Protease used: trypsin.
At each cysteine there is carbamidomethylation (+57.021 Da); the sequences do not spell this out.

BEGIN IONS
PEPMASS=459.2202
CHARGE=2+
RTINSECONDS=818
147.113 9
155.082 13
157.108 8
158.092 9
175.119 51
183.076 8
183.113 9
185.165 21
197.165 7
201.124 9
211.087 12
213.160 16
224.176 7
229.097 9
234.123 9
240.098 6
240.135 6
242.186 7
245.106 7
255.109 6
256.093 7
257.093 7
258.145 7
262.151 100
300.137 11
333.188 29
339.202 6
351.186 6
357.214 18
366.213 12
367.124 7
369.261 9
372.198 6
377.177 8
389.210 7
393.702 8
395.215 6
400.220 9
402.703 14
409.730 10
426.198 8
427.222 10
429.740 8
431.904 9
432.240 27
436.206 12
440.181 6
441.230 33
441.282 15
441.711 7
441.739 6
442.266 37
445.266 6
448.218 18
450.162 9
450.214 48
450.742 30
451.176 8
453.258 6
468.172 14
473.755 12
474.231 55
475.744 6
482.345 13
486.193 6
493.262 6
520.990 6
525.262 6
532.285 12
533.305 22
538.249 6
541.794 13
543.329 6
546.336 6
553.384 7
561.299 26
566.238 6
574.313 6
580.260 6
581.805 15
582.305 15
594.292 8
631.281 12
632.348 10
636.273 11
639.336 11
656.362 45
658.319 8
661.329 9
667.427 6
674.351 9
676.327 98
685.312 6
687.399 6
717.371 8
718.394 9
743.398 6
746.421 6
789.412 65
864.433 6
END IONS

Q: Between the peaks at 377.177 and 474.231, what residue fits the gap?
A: Spacing 97.054 -> proline (P), residue mass 97.053.

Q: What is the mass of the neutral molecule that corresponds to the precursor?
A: 916.426 Da, from (m/z − 1.00728) × 2.

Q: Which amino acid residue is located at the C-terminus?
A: Arginine, R.

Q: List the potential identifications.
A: GADSLPDSR
Confidence: 98%
Alternative assignments: -

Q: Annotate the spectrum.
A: 157.108 (y1-H2O), 158.092 (y1-NH3), 175.119 (y1), 262.151 (y2), 377.177 (y3), 426.198 (b5-H2O), 450.214 (precursor-H2O²⁺), 474.231 (y4), 674.351 (y6)
Another precursor seems to contribute: KLDLADSR, 2+, precursor 459.26. Ions: 242.186 (b2), 357.214 (b3), 448.218 (y4), 561.299 (y5), 656.362 (b6), 676.327 (y6), 743.398 (b7), 789.412 (y7)